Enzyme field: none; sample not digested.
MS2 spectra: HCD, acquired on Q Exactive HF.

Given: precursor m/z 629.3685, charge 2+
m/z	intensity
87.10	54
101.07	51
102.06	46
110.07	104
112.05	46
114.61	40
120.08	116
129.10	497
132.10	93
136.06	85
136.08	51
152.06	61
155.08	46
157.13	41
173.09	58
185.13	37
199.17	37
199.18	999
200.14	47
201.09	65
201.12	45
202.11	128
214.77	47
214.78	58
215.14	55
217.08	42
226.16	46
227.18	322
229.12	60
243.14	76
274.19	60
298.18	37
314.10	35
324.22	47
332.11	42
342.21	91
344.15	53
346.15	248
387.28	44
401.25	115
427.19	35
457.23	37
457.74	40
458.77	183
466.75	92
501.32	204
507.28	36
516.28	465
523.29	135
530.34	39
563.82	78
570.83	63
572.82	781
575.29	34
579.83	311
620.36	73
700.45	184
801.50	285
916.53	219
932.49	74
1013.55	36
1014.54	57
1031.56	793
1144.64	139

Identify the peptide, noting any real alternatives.
ILDDTAKNLRV
Certainty: 99%

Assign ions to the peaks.
internal-TA-H2O 155.08, internal-TA 173.09, a2+ 199.18, internal-AK 200.14, internal-LD-CO 201.12, internal-DT 217.08, b2+ 227.18, internal-LD 229.12, y2+ 274.19, internal-DDT-H2O 314.10, internal-DDT 332.11, b3+ 342.21, internal-LDD 344.15, y3+ 387.28, y7++ 401.25, b4+ 457.23, y8++ 458.77, y4+ 501.32, y9-H2O++ 507.28, y9++ 516.28, y10-H2O++ 563.82, b10++ 570.83, y10++ 572.82, p-H2O++ 620.36, y6+ 700.45, y7+ 801.50, y8+ 916.53, y9-H2O+ 1013.55, y9+ 1031.56, y10+ 1144.64